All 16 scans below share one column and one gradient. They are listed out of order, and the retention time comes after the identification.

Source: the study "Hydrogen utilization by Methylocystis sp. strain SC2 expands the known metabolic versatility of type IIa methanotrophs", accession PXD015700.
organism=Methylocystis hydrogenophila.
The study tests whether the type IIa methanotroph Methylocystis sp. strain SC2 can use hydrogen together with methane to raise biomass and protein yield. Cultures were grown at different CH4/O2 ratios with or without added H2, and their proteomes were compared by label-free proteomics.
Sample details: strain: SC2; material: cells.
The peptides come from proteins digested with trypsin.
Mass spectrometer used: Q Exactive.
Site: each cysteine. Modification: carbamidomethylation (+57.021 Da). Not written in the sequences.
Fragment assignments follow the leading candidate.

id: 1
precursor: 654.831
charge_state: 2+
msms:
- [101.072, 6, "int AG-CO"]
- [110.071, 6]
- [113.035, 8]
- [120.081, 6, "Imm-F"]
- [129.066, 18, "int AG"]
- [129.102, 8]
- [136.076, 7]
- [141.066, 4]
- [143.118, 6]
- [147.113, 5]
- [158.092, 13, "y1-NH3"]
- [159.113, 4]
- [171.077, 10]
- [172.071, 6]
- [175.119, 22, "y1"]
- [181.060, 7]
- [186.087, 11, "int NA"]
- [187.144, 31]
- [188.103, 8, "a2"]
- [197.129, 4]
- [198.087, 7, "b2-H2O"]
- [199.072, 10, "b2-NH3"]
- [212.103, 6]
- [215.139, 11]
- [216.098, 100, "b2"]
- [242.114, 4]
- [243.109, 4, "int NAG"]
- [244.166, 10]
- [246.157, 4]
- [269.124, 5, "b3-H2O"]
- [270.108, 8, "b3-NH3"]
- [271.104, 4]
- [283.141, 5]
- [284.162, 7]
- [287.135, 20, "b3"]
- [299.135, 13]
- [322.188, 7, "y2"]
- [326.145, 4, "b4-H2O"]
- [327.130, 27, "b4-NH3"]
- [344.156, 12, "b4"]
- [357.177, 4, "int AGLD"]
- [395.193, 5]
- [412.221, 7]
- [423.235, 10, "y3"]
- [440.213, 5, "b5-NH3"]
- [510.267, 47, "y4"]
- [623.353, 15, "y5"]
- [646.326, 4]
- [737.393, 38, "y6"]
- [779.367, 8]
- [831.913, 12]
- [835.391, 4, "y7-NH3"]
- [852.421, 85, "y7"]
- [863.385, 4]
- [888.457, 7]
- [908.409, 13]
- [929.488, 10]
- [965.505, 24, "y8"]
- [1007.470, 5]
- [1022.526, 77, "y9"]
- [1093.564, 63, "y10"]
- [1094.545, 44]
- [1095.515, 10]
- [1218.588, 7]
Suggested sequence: TNAGLDNISTFR [0.99]
tR = 57.4 min

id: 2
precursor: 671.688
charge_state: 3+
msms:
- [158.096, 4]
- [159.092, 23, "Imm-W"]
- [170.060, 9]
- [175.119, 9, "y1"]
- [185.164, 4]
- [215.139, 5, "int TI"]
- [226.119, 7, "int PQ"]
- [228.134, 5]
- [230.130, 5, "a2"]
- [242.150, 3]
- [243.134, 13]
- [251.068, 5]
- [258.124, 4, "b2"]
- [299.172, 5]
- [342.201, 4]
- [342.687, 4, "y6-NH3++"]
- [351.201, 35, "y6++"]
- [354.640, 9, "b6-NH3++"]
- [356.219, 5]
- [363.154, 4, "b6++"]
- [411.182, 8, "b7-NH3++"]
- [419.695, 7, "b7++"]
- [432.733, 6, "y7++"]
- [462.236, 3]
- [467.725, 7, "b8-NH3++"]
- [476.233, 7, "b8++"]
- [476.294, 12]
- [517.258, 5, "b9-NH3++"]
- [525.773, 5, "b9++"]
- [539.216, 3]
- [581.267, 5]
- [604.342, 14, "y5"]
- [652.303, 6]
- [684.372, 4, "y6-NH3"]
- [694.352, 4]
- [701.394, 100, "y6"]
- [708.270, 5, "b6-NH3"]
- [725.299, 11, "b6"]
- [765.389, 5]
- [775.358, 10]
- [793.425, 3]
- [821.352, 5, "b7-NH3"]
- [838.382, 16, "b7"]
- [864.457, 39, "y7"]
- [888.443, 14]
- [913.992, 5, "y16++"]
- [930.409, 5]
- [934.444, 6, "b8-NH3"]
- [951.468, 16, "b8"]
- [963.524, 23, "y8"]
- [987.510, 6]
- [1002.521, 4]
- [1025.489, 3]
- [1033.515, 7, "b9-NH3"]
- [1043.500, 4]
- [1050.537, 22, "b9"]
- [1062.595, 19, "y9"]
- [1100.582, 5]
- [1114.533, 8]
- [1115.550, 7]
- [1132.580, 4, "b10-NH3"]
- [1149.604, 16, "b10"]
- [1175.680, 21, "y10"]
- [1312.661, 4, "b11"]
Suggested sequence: WADTNHIIVVYPQTISR [0.99]
tR = 74.0 min

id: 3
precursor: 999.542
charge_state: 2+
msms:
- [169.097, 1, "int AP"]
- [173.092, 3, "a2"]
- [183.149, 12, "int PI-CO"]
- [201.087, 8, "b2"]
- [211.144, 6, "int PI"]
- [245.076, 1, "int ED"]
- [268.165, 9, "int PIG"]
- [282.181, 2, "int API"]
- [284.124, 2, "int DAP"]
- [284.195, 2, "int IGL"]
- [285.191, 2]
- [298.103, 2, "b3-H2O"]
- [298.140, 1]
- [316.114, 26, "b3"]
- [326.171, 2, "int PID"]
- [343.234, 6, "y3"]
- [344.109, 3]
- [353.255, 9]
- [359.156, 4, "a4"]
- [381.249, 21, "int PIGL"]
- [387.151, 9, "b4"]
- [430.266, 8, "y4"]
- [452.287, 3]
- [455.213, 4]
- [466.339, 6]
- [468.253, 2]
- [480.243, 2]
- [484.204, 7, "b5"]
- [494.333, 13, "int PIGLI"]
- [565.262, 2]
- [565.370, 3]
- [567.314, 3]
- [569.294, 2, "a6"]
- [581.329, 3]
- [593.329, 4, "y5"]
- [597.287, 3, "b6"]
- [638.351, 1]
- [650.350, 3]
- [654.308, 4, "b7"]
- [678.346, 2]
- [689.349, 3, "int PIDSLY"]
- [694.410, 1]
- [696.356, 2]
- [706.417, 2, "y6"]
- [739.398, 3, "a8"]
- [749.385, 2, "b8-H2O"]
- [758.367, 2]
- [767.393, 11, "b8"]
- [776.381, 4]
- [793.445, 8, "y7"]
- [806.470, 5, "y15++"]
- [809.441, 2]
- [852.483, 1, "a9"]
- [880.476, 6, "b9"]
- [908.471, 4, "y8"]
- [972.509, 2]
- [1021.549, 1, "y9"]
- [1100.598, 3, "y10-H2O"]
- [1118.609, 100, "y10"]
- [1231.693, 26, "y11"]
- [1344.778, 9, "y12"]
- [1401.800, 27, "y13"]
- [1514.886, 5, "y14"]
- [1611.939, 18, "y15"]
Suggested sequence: AEDAPIGLIPIDSLYSPVK [0.99]
tR = 108.5 min

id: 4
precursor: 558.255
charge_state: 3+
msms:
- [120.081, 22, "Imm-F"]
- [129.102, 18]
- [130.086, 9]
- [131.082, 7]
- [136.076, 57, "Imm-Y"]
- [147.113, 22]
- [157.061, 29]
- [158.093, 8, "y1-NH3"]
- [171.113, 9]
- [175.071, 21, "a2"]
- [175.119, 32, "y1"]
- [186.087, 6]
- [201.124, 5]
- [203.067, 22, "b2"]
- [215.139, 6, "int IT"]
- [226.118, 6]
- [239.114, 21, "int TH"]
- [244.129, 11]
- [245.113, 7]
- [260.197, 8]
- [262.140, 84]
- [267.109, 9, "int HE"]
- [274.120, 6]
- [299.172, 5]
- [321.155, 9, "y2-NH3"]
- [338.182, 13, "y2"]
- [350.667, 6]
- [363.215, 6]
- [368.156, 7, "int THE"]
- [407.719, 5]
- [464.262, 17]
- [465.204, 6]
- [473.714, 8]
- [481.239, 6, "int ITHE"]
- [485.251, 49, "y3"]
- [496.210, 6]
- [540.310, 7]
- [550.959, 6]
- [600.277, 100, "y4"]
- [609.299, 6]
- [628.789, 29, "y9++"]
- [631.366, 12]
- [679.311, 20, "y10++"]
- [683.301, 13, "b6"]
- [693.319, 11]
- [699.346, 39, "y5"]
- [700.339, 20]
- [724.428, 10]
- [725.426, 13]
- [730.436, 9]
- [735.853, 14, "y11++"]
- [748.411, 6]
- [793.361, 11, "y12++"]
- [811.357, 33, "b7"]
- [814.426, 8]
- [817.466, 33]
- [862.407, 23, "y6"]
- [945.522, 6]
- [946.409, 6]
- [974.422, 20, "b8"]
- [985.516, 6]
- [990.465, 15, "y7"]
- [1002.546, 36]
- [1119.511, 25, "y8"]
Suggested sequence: SDITHEQYVDFYR [0.99]
tR = 56.7 min

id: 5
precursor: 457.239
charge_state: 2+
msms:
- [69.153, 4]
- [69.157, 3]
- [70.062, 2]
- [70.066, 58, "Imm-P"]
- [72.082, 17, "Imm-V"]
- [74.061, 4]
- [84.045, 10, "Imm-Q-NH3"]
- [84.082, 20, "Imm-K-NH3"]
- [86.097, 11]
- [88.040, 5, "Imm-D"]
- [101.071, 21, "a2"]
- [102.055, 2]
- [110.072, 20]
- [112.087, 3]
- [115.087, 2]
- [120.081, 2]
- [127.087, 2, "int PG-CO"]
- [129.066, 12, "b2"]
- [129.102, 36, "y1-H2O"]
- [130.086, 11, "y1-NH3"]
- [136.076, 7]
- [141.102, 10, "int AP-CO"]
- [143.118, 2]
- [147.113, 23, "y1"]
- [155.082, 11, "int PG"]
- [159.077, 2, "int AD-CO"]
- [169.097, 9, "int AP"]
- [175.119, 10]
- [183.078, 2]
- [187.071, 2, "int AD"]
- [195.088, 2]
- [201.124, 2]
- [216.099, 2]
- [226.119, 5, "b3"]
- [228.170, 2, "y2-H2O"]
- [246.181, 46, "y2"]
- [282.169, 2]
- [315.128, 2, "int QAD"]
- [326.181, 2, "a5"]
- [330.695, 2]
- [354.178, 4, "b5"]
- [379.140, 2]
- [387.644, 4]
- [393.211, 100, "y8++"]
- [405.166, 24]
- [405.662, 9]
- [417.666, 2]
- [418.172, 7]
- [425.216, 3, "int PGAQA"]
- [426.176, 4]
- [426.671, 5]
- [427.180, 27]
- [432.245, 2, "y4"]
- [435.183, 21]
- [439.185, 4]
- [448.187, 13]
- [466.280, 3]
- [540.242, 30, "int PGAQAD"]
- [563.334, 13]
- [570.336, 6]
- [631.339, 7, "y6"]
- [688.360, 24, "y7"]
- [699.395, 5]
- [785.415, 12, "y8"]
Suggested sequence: GAPGAQADVK [0.99]
tR = 13.8 min

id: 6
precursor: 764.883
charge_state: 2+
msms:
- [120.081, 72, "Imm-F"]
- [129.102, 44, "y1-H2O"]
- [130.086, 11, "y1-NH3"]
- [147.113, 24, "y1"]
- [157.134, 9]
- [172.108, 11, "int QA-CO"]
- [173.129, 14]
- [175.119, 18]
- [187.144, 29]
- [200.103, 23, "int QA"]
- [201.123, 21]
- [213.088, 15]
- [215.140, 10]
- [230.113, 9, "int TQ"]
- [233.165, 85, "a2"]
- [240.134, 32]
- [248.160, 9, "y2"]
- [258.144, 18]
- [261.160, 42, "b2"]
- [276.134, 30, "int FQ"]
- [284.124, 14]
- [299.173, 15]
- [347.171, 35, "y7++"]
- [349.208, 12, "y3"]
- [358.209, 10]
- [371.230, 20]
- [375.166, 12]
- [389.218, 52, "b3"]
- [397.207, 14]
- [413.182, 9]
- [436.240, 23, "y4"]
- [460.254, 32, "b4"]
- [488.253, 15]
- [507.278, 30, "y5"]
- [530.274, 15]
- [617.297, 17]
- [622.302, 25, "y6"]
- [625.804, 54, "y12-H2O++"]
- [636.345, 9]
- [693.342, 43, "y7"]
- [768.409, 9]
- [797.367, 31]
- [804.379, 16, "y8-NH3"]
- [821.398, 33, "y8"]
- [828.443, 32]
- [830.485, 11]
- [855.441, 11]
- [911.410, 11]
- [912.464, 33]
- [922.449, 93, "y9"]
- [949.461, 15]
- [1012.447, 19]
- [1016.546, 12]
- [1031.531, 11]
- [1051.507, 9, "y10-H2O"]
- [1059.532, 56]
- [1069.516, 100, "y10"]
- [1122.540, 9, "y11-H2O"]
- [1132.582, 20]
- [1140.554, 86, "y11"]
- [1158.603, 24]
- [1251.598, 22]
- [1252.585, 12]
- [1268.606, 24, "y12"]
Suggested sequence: LFQAFTQADASTTK [0.99]
tR = 60.2 min

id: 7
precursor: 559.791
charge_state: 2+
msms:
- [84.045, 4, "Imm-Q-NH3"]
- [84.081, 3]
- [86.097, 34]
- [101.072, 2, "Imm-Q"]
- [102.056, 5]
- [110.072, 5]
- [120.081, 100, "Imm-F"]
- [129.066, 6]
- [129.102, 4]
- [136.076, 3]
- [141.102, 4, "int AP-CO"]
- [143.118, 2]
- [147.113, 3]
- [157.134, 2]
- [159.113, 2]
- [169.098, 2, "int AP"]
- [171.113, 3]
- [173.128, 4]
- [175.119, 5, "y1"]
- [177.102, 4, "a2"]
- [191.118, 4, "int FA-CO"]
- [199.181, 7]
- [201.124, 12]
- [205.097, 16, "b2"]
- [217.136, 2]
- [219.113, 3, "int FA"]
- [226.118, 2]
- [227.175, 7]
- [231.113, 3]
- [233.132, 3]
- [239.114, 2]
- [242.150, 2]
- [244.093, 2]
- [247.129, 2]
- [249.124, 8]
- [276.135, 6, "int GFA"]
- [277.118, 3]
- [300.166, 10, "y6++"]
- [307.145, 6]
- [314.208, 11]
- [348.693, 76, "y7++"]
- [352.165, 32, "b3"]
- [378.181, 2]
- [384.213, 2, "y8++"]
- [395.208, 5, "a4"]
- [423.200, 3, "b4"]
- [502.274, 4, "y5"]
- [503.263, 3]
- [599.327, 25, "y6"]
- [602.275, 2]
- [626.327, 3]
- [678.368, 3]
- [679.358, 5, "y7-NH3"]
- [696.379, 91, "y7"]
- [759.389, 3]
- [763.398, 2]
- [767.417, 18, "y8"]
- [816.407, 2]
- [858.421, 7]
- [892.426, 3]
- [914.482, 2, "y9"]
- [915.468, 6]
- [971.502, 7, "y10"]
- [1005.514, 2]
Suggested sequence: FGFAPPGQAAR [0.99]
tR = 54.5 min

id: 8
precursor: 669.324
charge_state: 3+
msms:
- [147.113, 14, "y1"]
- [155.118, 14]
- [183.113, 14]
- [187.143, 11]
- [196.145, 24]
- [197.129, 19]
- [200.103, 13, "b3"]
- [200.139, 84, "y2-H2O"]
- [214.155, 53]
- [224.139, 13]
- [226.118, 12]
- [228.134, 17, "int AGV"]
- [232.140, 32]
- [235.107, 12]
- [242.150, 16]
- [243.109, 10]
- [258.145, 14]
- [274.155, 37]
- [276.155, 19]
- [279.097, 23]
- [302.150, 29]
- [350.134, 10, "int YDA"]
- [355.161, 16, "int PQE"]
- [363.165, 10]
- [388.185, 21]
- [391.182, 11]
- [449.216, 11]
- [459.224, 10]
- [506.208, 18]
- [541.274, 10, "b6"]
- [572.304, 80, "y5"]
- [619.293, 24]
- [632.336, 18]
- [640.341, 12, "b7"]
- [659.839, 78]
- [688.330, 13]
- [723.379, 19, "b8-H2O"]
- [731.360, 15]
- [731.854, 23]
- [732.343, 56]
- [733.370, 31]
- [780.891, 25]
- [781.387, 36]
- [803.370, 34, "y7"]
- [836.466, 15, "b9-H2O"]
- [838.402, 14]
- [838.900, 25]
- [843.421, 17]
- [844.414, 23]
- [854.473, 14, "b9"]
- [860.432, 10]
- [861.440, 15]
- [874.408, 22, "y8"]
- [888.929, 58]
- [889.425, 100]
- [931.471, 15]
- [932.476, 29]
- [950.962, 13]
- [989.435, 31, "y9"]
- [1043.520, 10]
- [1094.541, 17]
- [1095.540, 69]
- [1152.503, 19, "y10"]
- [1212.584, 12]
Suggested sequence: AAGVNQVTIYDAACPQEAK [0.98]
Likely co-fragmented peptide: QIYAQIIDDEK/2 at m/z 668.34, with b2 242.150, y2 276.155, y3 391.182, y4 506.208, y5 619.293, y7 860.432, y8 931.471, y9 1094.541
tR = 57.5 min

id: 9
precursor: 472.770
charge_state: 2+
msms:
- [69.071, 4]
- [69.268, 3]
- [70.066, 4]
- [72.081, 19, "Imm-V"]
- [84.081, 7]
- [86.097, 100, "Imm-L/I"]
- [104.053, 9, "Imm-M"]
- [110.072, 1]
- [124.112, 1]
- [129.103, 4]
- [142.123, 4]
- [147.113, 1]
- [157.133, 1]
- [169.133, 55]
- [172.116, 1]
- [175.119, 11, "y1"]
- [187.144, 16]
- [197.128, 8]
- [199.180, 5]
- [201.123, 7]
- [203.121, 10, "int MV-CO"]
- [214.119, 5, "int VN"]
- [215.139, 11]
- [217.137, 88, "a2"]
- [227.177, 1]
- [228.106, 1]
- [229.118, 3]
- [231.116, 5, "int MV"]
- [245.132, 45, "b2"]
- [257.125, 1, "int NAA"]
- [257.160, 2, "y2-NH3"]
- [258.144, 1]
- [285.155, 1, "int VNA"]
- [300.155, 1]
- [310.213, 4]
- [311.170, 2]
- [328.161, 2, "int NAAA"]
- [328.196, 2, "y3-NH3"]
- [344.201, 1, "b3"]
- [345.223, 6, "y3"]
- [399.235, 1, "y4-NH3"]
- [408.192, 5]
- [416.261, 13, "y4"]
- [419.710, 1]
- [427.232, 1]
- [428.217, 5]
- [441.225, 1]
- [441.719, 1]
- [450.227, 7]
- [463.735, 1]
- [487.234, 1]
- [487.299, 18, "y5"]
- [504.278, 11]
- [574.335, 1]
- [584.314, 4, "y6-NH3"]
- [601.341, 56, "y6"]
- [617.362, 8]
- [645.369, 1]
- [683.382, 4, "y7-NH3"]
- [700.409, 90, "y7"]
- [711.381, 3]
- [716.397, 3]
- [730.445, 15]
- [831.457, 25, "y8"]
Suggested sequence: IMVNAAAVR [0.99]
tR = 41.3 min

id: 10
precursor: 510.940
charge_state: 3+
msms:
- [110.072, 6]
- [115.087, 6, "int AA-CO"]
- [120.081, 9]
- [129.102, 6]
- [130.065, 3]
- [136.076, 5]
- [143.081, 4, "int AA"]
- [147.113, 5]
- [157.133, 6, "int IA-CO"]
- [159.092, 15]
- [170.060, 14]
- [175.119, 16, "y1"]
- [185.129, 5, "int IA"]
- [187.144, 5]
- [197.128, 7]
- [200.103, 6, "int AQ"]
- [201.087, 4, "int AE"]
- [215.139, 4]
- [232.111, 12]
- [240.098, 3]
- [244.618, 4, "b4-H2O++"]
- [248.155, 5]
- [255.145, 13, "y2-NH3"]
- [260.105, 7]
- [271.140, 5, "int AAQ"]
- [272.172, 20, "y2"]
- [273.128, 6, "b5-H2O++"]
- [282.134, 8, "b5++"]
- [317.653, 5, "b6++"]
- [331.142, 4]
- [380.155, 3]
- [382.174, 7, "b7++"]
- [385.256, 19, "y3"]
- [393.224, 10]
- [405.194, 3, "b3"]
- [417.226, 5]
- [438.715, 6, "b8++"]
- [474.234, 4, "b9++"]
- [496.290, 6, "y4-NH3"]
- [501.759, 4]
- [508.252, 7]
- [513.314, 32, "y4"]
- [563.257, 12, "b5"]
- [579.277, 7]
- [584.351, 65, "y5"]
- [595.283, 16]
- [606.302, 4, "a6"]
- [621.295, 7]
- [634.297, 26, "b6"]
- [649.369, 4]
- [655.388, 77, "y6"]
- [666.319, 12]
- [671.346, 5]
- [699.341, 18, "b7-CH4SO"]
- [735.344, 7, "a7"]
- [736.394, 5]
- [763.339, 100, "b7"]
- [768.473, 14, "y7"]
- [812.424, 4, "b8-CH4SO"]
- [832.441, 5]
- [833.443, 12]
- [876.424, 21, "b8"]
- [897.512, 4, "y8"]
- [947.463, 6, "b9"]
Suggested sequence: RTM(ox)TGAEIAAQLPR [0.99]
tR = 45.9 min

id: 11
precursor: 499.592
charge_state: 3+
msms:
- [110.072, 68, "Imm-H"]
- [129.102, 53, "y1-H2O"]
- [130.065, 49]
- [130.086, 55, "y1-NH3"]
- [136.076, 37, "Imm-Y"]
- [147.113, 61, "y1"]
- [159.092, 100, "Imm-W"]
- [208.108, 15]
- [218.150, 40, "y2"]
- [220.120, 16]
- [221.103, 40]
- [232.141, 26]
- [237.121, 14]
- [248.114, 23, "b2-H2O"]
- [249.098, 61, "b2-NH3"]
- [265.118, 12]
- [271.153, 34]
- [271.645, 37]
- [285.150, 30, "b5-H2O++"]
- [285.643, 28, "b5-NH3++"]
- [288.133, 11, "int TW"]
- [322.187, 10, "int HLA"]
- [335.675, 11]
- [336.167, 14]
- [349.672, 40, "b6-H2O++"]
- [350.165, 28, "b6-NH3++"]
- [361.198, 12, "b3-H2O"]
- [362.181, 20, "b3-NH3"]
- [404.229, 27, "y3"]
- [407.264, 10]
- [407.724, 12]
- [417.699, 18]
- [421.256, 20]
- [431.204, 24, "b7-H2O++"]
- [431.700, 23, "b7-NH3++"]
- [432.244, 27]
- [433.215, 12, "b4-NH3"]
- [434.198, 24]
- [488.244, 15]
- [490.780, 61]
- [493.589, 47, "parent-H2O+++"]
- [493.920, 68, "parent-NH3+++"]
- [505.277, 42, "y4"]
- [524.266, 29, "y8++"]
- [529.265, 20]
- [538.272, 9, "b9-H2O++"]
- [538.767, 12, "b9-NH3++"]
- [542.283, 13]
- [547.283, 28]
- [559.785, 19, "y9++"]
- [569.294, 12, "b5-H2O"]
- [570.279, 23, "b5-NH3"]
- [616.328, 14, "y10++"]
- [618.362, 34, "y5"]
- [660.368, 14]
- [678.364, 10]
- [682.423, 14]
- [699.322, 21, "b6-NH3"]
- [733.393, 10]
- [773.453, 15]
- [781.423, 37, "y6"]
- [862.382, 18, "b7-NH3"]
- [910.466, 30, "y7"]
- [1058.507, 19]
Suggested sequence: QHLAHEYLTWAK [0.99]
tR = 46.0 min

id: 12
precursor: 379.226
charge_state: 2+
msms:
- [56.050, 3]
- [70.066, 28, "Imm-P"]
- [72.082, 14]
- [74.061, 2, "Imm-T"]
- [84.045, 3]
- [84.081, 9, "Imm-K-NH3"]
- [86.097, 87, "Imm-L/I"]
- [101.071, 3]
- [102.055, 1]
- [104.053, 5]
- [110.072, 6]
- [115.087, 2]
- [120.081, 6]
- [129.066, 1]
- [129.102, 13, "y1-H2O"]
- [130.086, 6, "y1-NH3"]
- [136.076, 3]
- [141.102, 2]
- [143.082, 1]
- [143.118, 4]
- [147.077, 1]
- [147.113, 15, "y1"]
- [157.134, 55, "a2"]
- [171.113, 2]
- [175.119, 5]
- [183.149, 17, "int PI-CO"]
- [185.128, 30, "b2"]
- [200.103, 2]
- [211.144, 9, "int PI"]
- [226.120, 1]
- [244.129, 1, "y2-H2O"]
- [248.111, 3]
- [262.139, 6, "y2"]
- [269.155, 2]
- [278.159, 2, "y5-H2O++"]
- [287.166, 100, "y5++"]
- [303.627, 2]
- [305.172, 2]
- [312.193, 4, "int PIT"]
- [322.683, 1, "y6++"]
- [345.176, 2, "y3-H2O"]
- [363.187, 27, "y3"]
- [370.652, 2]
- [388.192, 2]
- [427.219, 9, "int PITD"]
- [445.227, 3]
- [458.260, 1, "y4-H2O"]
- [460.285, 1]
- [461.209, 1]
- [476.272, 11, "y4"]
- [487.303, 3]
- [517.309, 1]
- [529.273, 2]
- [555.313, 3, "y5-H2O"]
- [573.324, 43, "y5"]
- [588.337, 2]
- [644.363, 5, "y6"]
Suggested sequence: LAPITDK [0.99]
tR = 26.6 min

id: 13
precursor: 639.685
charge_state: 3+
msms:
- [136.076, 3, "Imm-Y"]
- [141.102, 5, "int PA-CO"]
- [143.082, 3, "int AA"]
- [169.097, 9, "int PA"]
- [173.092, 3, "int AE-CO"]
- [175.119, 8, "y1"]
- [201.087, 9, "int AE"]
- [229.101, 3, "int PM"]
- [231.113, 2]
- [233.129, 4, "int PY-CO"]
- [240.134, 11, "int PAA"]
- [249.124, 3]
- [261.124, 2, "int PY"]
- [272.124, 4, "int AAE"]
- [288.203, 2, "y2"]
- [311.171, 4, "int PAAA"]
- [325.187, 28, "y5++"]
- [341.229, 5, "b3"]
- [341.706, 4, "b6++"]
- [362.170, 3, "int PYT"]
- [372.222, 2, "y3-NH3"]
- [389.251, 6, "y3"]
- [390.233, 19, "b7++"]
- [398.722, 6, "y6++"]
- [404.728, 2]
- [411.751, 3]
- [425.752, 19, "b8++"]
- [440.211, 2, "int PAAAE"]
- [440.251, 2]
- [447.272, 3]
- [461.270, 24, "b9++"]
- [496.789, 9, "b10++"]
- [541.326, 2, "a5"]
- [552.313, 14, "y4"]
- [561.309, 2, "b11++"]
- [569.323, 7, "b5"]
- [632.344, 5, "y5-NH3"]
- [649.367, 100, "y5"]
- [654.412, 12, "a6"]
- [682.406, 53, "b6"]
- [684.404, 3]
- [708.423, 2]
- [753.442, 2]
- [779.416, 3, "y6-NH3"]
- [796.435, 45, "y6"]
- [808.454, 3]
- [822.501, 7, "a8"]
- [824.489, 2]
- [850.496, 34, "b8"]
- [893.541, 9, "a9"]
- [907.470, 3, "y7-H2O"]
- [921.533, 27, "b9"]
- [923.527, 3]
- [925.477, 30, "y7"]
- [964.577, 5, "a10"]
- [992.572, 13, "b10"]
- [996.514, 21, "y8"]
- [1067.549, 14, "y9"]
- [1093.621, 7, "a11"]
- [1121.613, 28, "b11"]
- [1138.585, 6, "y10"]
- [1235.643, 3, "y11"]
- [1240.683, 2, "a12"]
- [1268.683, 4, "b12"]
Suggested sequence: AIRPMLPAAAEFPYTLR [0.99]
tR = 90.8 min

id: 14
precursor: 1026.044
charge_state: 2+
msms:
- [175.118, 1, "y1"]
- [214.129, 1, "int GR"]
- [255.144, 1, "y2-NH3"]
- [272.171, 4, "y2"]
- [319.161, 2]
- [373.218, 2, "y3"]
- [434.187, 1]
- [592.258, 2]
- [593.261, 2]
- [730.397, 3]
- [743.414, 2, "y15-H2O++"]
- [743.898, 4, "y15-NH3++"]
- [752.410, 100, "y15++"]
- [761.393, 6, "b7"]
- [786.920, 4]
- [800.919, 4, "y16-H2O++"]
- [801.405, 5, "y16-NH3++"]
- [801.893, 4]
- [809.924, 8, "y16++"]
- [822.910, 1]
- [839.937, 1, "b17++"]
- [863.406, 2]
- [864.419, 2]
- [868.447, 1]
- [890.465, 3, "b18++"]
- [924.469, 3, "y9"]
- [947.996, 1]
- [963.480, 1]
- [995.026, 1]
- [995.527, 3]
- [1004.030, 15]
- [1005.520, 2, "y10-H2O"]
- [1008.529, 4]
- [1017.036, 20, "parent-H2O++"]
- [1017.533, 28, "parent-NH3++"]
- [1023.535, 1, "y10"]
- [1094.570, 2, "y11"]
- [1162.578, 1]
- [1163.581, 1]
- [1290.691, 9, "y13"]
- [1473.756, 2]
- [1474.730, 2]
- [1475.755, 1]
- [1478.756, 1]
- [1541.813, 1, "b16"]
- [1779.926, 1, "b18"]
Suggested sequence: LAFTDGRPVAVGATGQHTPR [0.99]
tR = 46.1 min

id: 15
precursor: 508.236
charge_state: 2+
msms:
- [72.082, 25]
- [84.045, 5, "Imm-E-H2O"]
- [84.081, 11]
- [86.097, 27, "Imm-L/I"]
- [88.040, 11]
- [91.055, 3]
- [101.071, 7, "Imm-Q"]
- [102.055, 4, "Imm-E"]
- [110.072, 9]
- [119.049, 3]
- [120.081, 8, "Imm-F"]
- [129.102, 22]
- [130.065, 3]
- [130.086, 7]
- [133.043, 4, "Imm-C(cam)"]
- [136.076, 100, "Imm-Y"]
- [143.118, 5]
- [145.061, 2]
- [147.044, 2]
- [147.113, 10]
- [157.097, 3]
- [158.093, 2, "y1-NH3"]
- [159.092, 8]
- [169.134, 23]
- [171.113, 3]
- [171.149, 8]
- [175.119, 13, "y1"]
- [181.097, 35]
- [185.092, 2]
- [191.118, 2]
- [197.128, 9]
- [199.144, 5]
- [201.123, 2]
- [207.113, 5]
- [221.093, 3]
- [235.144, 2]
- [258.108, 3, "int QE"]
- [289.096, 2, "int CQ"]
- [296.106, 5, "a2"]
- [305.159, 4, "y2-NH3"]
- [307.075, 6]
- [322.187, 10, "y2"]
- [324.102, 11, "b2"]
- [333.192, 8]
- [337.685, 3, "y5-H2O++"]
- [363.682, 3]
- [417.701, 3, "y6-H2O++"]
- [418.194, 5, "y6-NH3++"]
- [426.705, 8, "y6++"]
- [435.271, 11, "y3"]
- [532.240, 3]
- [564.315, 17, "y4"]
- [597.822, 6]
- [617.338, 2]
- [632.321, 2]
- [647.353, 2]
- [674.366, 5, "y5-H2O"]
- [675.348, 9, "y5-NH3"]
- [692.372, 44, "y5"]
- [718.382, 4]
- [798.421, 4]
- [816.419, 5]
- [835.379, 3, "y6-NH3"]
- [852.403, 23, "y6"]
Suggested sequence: YCQEIFR [0.99]
tR = 43.3 min

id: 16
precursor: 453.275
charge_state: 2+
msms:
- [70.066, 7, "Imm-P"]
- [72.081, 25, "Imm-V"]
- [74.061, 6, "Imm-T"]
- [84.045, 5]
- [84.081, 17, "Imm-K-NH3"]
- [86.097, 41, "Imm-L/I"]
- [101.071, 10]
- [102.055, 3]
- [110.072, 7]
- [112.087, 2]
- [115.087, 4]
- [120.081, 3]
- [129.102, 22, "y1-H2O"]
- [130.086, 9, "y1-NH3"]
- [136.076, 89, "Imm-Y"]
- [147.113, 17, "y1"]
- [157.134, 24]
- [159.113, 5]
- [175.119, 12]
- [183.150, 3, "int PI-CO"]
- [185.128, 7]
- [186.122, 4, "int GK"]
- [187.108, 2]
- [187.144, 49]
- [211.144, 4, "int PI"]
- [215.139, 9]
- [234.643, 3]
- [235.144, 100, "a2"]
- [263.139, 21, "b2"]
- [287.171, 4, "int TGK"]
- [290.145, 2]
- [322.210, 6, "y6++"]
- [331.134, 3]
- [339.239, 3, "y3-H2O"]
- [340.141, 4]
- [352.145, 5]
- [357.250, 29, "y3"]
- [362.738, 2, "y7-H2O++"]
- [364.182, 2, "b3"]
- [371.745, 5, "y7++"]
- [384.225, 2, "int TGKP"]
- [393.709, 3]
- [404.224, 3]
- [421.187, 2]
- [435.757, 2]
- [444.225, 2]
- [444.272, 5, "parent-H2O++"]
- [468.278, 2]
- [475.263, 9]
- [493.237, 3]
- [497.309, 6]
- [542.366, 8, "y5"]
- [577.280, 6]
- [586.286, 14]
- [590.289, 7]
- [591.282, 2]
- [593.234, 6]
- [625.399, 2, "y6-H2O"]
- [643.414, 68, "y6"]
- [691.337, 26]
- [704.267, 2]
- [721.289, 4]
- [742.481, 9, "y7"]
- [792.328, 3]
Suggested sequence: YVTGKPIK [0.98]
tR = 16.1 min